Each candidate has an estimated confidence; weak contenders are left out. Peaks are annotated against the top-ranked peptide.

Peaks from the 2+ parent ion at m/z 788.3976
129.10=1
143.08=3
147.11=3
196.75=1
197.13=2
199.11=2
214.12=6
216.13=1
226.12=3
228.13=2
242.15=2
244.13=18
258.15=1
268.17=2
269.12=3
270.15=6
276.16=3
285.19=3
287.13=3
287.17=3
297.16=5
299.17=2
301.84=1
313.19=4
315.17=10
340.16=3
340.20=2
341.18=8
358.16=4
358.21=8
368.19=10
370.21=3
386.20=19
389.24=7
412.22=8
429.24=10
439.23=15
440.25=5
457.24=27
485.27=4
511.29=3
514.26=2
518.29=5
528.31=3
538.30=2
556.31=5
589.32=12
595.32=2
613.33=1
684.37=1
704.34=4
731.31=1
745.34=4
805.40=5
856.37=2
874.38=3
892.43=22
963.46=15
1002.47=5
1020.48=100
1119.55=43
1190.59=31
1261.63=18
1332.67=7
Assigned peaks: y1 +K 147.11 | y2 +E 276.16 | y3 +L 389.24 | y4 +E 518.29 | y5 +A 589.32 | y6 +D 704.34 | y7 +T 805.40 | y8 +S 892.43 | y9 +A 963.46 | y10 +G 1020.48 | y11 +V 1119.55 | y12 +A 1190.59 | y13 +A 1261.63 | y14 +A 1332.67 | b3 +SGV 244.13 | b4 +A 315.17 | b5 +A 386.20 | b6 +A 457.24 | b7 +V 556.31 | b8 +G 613.33 | b9 +A 684.37 | y1-H2O 129.10 | y2-H2O 258.15 | y10-H2O 1002.47 | b3-H2O 226.12 | b4-H2O 297.16 | b5-H2O 368.19 | b6-H2O 439.23 | b7-H2O 538.30 | b8-H2O 595.32 | a3 216.13 | a4 287.17 | a6 429.24 | a7 528.31 | int(AA) 143.08 | int(AAA) 214.12 | int(GVA) 228.13 | int(VAA) 242.15 | int(GVAA) 299.17 | int(VAAA) 313.19
Proposed peptides:
1. SGVAAAVGASTDAELEK (confidence 0.99)
Modifications: none | Precursor error: +1.2 ppm | Matched intensity: 84% | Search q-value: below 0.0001 | Protein's organism: Sordaria macrospora | Neutral mass: 1574.781 Da | Order taken from the database: S1-V3

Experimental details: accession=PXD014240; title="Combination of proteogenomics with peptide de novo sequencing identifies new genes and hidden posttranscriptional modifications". The sample comes from Sordaria macrospora. Conditions of this sample: strain: R19027 (wild type); genotype: wild type; genome: PRJNA391581; material: mycelium; time: 7 days; medium: BMM liquid medium; method: trypsin digestion, pH 8. Proteins were subjected to digestion with trypsin.